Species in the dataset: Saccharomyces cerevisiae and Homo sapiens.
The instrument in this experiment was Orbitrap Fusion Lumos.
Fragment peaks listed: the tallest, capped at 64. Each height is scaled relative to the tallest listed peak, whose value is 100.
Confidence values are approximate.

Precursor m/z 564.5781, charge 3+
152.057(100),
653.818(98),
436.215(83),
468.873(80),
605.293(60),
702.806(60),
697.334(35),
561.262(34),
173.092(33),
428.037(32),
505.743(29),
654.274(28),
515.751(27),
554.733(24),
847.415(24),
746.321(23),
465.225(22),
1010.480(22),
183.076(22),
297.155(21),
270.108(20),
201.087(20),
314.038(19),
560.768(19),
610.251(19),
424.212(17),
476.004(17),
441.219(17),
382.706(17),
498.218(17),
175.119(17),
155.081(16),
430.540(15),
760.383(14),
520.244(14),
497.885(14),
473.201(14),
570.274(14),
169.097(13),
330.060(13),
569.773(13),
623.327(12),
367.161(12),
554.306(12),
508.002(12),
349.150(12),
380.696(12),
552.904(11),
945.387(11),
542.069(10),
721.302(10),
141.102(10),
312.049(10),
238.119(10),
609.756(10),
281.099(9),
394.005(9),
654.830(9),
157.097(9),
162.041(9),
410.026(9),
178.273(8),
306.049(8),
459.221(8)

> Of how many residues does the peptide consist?
Residues: 14.

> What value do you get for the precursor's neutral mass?
That works out to 1690.712 Da: (m/z − 1.00728) × 3.

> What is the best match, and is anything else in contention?
EASPAQYSHS[Phospho]LHER
P(correct): 0.99

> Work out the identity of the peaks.
* 141.102 = int. PA-CO
* 169.097 = int. PA
* 173.092 = a(2)
* 175.119 = y(1)
* 183.076 = b(2)-H2O
* 201.087 = b(2)
* 270.108 = b(3)-H2O
* 297.155 = int. PAQ
* 367.161 = b(4)-H2O
* 380.696 = y(6)-H3PO4++
* 424.212 = y(7)-H3PO4++
* 441.219 = y(3)
* 468.873 = y(11)+++
* 473.201 = y(7)++
* 497.885 = y(12)+++
* 498.218 = y(12)+++ isotope
* 505.743 = y(8)-H3PO4++
* 554.306 = y(4)
* 554.733 = y(8)++
* 569.773 = y(9)-H3PO4++
* 570.274 = y(9)-H3PO4++ isotope
* 605.293 = y(10)-H3PO4++
* 609.756 = y(9)-H2O++
* 610.251 = y(9)-NH3++
* 623.327 = y(5)-H3PO4
* 653.818 = y(11)-H3PO4++
* 654.274 = y(10)++
* 697.334 = y(12)-H3PO4++
* 702.806 = y(11)++
* 721.302 = y(5)
* 746.321 = y(12)++
* 760.383 = y(6)-H3PO4
* 847.415 = y(7)-H3PO4
* 945.387 = y(7)
* 1010.480 = y(8)-H3PO4